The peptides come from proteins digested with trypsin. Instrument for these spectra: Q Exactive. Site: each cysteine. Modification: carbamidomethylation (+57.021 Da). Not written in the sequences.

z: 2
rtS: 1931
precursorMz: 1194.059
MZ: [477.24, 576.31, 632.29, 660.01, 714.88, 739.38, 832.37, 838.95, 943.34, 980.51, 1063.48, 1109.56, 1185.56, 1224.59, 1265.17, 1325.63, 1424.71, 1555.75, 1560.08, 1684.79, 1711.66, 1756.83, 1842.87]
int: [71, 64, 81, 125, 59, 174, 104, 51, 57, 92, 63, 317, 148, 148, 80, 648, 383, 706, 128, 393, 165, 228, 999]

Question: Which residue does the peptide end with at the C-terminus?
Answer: Arginine (R)

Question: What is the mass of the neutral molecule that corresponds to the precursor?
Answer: The m/z less the proton mass (1.00728), all multiplied by 2, is 2386.103 Da.

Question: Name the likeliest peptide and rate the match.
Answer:
- ATEDKSAEMVTDEGAIYVTSNR | secure

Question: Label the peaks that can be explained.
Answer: y4 (477.24), y5 (576.31), y6 (739.38), y9 (980.51), y10 (1109.56), y11 (1224.59), y12 (1325.63), y13 (1424.71), y14 (1555.75), y15 (1684.79), y17 (1842.87), b6 (632.29), b8 (832.37), p-17^2+ (1185.56)

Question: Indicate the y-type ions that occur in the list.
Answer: y4, y5, y6, y9, y10, y11, y12, y13, y14, y15 and y17.

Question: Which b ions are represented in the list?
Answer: b6 and b8.